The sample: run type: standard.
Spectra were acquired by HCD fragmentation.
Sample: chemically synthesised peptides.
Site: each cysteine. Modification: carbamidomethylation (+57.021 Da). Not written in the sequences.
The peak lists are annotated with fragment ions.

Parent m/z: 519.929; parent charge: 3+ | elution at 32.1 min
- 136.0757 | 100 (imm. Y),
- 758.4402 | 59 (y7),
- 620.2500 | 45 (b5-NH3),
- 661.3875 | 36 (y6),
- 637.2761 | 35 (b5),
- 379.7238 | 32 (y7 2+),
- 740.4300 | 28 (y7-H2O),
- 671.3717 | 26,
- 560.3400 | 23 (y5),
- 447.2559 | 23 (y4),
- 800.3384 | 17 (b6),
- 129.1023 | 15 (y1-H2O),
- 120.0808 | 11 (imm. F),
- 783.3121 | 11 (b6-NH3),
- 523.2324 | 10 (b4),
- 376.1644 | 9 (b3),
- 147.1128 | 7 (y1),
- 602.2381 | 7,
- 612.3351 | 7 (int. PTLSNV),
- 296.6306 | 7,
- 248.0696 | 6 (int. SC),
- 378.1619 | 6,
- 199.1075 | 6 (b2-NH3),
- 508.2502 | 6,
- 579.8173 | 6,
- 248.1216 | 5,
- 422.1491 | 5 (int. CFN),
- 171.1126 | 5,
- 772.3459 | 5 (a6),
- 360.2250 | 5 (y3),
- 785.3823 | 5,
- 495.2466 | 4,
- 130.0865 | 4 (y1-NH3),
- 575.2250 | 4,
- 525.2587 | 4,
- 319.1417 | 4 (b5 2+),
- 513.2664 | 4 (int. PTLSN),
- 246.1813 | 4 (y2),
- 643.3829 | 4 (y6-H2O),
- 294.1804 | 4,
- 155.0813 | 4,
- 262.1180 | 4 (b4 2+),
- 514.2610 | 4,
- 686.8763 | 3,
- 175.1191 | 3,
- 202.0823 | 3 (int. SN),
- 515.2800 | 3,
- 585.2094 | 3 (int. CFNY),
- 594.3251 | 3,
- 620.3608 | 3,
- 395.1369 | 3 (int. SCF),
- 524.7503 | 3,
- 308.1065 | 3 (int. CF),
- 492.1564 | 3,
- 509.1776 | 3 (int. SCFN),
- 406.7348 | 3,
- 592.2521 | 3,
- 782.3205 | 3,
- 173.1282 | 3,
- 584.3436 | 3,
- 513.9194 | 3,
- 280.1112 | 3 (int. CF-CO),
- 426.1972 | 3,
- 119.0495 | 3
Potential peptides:
- KSCFNYPTLSNVK (confident, 99%)
Monoisotopic mass: 1556.7657 Da | Matched intensity: 79% | Cleavages seen: 10 of 12 | Measured neutral mass: 1556.765 Da | Stretches of unproven order: K1-C3